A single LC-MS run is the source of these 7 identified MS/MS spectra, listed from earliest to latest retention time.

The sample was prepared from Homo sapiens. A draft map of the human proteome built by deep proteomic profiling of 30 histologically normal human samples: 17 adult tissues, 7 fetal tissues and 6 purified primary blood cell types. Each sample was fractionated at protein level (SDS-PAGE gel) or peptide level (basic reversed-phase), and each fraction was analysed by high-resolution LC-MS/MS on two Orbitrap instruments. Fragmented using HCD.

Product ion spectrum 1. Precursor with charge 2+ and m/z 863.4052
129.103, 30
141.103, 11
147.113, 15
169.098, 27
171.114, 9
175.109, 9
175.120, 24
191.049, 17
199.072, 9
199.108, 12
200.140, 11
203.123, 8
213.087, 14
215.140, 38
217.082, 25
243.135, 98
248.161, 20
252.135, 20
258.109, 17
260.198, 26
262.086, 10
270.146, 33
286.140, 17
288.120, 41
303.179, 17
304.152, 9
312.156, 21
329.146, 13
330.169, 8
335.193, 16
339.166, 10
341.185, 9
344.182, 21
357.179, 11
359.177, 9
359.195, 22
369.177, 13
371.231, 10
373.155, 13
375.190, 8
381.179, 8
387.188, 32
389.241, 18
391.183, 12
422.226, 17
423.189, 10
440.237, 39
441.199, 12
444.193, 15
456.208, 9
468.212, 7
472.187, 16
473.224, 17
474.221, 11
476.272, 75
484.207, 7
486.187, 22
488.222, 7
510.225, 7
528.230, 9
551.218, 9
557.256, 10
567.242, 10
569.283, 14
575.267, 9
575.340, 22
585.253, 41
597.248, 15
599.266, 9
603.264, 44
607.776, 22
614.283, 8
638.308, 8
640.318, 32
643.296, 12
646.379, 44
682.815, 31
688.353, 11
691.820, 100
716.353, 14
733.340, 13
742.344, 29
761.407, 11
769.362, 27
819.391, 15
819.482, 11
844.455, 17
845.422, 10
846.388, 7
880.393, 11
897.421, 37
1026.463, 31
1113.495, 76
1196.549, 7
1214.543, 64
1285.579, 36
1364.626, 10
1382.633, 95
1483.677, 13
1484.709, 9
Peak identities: 175.120 (y1); 303.179 (y2); 440.237 (y3); 569.283 (y4); 640.318 (y5); 769.362 (y6); 897.421 (y7); 1026.463 (y8); 1113.495 (y9); 557.256 (y9(2+)); 1214.543 (y10); 607.776 (y10(2+)); 1285.579 (y11); 643.296 (y11(2+)); 1382.633 (y12); 691.820 (y12(2+)); 1483.677 (y13); 742.344 (y13(2+)); 243.135 (b2); 344.182 (b3); 422.226 (y3-H2O); 880.393 (y7-NH3); 599.266 (y10-NH3(2+)); 1364.626 (y12-H2O); 682.815 (y12-H2O(2+)); 733.340 (y13-H2O(2+)); 215.140 (a2); 141.103 (internal PA-CO); 169.098 (internal PA); 171.114 (internal TP-CO); 199.072 (internal SE-H2O); 199.108 (internal TP); 217.082 (internal SE); 252.135 (internal TPA-H2O); 258.109 (internal EQ); 270.146 (internal TPA); 329.146 (internal QEA); 357.179 (internal PATS); 614.283 (internal PATSEQ)
Top hit: LETPATSEQEAEHQR (99%)

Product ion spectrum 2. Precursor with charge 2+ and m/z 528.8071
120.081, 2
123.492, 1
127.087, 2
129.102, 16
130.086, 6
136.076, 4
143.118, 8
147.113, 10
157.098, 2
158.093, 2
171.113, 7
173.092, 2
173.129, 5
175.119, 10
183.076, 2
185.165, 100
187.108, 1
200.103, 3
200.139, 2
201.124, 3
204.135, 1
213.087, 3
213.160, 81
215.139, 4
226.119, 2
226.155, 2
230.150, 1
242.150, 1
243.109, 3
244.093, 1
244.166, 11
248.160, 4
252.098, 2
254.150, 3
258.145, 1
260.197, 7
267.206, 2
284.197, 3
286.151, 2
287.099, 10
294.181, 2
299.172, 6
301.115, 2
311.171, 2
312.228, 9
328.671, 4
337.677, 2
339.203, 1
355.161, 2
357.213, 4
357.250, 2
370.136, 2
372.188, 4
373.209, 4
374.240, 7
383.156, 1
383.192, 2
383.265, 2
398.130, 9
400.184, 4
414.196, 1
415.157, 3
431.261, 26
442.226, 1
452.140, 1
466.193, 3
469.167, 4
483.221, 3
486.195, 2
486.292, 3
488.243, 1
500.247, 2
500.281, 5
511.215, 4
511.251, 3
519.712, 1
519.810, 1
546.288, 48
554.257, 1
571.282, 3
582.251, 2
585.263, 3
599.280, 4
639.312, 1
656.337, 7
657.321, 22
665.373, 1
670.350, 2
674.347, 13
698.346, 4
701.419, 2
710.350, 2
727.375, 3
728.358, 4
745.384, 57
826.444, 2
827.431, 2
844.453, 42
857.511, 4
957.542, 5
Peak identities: 147.113 (y1); 260.197 (y2); 374.240 (y3); 431.261 (y4); 546.288 (y5); 674.347 (y6); 337.677 (y6(2+)); 745.384 (y7); 844.453 (y8); 957.542 (y9); 213.160 (b2); 312.228 (b3); 383.265 (b4); 129.102 (y1-H2O); 130.086 (y1-NH3); 357.213 (y3-NH3); 657.321 (y6-NH3); 728.358 (y7-NH3); 827.431 (y8-NH3); 185.165 (a2); 143.118 (internal VA-CO); 171.113 (internal VA); 200.103 (internal AQ); 244.093 (internal QN[Deamidated]); 284.197 (internal LVA); 287.099 (internal N[Deamidated]GN); 299.172 (internal VAQ); 301.115 (internal QN[Deamidated]G); 400.184 (internal N[Deamidated]GNI); 414.196 (internal VAQN[Deamidated]); 415.157 (internal QN[Deamidated]GN)
Top hit: VLVAQN[Deamidated]GNIK (99%)

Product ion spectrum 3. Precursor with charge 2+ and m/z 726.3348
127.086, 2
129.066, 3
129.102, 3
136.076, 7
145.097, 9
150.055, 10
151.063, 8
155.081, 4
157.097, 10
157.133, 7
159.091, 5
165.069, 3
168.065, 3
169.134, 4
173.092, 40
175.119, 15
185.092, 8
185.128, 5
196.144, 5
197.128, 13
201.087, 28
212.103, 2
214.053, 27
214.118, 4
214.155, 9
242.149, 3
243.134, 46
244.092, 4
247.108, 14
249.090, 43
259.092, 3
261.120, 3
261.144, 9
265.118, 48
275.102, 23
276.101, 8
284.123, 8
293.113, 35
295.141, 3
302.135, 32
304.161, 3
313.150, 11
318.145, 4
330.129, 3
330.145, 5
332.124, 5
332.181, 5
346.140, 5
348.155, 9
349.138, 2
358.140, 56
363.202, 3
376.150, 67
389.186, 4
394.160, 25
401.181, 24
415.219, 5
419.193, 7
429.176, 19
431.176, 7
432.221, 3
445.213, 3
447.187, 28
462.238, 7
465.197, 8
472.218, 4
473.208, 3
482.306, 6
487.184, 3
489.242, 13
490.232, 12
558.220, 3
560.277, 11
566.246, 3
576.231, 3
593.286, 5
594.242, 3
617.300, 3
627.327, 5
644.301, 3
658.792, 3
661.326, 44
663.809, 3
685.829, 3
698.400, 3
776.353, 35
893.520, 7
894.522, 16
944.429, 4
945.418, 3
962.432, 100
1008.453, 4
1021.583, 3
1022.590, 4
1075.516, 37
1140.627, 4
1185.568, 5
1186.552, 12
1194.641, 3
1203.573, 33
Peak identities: 175.119 (y1); 304.161 (y2); 432.221 (y3); 489.242 (y4); 560.277 (y5); 661.326 (y6); 776.353 (y7); 962.432 (y8); 1075.516 (y9); 1203.573 (y10); 249.090 (b2); 490.232 (b4); 644.301 (y6-NH3); 944.429 (y8-H2O); 1185.568 (y10-H2O); 1186.552 (y10-NH3); 593.286 (y10-H2O(2+)); 185.092 (b2-CH4SO); 313.150 (b3-CH4SO); 472.218 (b4-H2O); 473.208 (b4-NH3); 945.418 (b8-H2O); 462.238 (a4); 389.186 (internal M[Oxidation]QI); 159.091 (imm(W))
Top hit: TM[Oxidation]QIWDTAGQER (99%)

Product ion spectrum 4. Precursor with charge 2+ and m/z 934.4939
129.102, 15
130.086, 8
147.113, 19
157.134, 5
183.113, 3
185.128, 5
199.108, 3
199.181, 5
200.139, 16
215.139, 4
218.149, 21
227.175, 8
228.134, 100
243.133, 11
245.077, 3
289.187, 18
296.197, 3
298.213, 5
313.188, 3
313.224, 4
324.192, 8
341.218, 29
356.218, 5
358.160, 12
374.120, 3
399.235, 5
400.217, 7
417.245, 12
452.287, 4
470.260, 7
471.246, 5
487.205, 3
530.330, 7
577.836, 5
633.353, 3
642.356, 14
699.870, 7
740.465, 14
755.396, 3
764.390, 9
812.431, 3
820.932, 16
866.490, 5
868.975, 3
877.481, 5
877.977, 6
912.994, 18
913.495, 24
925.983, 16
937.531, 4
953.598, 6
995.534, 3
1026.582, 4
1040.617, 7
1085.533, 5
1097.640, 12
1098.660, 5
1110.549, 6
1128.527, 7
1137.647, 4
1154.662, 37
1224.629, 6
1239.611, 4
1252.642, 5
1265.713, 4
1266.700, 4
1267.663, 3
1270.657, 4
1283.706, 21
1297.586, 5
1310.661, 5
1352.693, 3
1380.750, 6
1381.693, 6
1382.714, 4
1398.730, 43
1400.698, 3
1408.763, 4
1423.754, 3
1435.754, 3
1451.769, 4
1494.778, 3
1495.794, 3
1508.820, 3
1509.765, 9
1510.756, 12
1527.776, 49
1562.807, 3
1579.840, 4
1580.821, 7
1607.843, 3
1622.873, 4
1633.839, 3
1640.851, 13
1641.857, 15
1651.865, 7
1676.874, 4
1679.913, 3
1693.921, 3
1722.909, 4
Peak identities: 147.113 (y1); 218.149 (y2); 289.187 (y3); 417.245 (y4); 530.330 (y5); 740.465 (y7); 1040.617 (y10); 1097.640 (y11); 1154.662 (y12); 577.836 (y12(2+)); 1283.706 (y13); 642.356 (y13(2+)); 1398.730 (y14); 699.870 (y14(2+)); 1527.776 (y15); 764.390 (y15(2+)); 1640.851 (y16); 820.932 (y16(2+)); 877.481 (y17(2+)); 228.134 (b2); 341.218 (b3); 470.260 (b4); 1128.527 (b11); 129.102 (y1-H2O); 130.086 (y1-NH3); 399.235 (y4-H2O); 400.217 (y4-NH3); 633.353 (y13-H2O(2+)); 1381.693 (y14-NH3); 1509.765 (y15-H2O); 1510.756 (y15-NH3); 200.139 (a2); 313.224 (a3); 925.983 (p-NH3(2+)); 199.181 (internal LL-CO); 215.139 (internal LE-CO); 227.175 (internal LL); 243.133 (internal LE); 245.077 (internal ED); 313.188 (internal LQA); 356.218 (internal LLE); 358.160 (internal LED); 374.120 (internal EDE); 452.287 (internal PLLQ); 471.246 (internal LLED); 487.205 (internal LEDE); 877.977 (y17(2+) 13C); 1641.857 (y16 13C)
Top hit: [Carbamyl]-ALLEDEGGSGRPLLQAAK (99%)

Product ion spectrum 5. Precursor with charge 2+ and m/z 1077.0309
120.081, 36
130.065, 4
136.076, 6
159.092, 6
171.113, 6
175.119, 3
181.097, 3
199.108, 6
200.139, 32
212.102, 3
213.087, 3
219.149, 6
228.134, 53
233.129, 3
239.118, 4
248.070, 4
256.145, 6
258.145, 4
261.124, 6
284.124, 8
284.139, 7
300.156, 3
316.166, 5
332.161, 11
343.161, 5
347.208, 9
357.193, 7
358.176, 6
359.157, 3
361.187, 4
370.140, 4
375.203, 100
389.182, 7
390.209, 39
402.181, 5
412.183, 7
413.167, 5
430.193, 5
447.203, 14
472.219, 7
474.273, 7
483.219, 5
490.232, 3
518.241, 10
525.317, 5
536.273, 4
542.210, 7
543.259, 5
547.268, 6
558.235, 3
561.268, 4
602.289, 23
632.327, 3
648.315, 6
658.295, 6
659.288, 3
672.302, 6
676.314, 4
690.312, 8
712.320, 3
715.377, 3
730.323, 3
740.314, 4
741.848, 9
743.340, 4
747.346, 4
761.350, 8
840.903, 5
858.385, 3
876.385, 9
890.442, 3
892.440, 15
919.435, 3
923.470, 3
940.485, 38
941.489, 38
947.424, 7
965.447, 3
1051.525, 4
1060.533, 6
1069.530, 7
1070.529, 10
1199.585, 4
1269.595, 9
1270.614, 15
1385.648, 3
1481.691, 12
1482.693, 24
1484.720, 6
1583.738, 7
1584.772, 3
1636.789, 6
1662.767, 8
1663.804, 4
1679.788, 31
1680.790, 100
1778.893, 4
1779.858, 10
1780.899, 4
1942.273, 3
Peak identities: 175.119 (y1); 390.209 (y4); 602.289 (y6); 715.377 (y7); 940.485 (y9); 1069.530 (y10); 1481.691 (y14); 1679.788 (y16); 228.134 (b2); 375.203 (b3); 474.273 (b4); 1051.525 (y10-H2O); 1662.767 (y16-NH3); 357.193 (b3-H2O); 358.176 (b3-NH3); 200.139 (a2); 347.208 (a3); 171.113 (internal PT-CO); 181.097 (internal PT-H2O); 199.108 (internal PT); 213.087 (internal PD); 284.124 (internal PDA); 413.167 (internal PDAE); 542.210 (internal PDAEE); 120.081 (imm(F)); 941.489 (y9 13C)
Top hit: NLFVPTPDAEEPQLPDGTGR (99%)

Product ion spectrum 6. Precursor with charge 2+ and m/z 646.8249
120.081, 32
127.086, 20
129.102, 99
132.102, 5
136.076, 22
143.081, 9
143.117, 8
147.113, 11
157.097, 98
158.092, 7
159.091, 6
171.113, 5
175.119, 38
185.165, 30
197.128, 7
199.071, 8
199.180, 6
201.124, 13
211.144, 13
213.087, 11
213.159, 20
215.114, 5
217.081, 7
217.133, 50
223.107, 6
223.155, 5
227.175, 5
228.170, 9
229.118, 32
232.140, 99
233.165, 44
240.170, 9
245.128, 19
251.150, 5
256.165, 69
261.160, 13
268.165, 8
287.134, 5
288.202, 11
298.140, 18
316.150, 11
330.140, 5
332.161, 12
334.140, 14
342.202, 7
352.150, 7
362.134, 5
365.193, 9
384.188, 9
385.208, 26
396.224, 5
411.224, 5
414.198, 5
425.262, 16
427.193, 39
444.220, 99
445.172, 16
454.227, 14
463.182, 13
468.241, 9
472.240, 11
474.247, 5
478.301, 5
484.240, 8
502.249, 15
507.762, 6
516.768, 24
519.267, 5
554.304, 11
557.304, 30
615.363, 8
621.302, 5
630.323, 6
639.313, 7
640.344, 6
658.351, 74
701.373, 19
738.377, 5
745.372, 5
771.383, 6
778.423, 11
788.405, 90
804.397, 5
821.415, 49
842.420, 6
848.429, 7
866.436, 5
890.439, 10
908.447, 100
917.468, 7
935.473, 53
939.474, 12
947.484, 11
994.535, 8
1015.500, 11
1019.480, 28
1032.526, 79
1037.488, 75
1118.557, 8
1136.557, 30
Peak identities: 175.119 (y1); 232.140 (y2); 444.220 (y4); 557.304 (y5); 658.351 (y6); 821.415 (y7); 908.447 (y8); 1037.488 (y9); 1136.557 (y10); 157.097 (b1); 256.165 (b2); 385.208 (b3); 472.240 (b4); 158.092 (y1-NH3); 215.114 (y2-NH3); 330.140 (y3-NH3); 427.193 (y4-NH3); 640.344 (y6-H2O); 890.439 (y8-H2O); 1019.480 (y9-H2O); 454.227 (b4-H2O); 129.102 (a1); 228.170 (a2); 199.071 (internal ES-H2O); 201.124 (internal VE-CO); 211.144 (internal LP); 213.087 (internal PD); 217.081 (internal ES); 229.118 (internal VE); 298.140 (internal VES-H2O); 316.150 (internal VES); 334.140 (internal SYT-H2O); 352.150 (internal SYT); 136.076 (imm(Y))
Top hit: [Carbamyl]-LVESYTLPDGR (99%)

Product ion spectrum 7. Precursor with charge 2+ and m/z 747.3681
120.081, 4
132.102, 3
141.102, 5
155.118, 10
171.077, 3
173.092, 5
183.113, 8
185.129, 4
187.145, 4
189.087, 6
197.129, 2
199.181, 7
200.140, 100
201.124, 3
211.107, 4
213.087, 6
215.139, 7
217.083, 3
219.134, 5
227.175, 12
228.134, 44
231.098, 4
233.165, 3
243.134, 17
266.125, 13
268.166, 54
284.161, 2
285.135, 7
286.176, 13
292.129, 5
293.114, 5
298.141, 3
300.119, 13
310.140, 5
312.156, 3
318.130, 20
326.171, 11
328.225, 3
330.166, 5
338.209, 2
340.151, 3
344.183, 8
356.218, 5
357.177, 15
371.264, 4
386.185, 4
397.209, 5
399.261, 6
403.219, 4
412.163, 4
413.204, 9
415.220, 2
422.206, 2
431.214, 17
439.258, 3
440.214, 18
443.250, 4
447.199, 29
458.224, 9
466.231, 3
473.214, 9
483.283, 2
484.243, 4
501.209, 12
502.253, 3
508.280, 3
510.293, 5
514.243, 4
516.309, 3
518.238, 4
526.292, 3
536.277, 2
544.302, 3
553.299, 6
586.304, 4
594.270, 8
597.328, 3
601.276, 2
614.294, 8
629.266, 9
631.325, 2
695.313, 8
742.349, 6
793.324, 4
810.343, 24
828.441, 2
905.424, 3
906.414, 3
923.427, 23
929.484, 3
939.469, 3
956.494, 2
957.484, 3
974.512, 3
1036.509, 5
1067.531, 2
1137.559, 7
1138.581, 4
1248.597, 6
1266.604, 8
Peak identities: 310.140 (y2); 447.199 (y3); 594.270 (y4); 695.313 (y5); 810.343 (y6); 923.427 (y7); 1036.509 (y8); 1137.559 (y9); 1266.604 (y10); 228.134 (b2); 357.177 (b3); 458.224 (b4); 292.129 (y2-H2O); 293.114 (y2-NH3); 905.424 (y7-H2O); 1248.597 (y10-H2O); 211.107 (b2-NH3); 340.151 (b3-NH3); 440.214 (b4-H2O); 553.299 (b5-H2O); 200.140 (a2); 187.145 (internal TI-CO); 189.087 (internal N[Deamidated]T-CO); 197.129 (internal TI-H2O); 199.181 (internal II-CO); 213.087 (internal ET-H2O); 215.139 (internal TI); 217.083 (internal N[Deamidated]T); 227.175 (internal II); 231.098 (internal ET); 243.134 (internal IE); 266.125 (internal HQ); 285.135 (internal FH); 312.156 (internal IN[Deamidated]T-H2O); 326.171 (internal IET-H2O); 328.225 (internal TII); 330.166 (internal IN[Deamidated]T); 344.183 (internal IET); 386.185 (internal TFH); 443.250 (internal TIIN[Deamidated]); 501.209 (internal N[Deamidated]TFH); 514.243 (internal TFHQ); 120.081 (imm(F))
Top hit: NIETIIN[Deamidated]TFHQY (99%)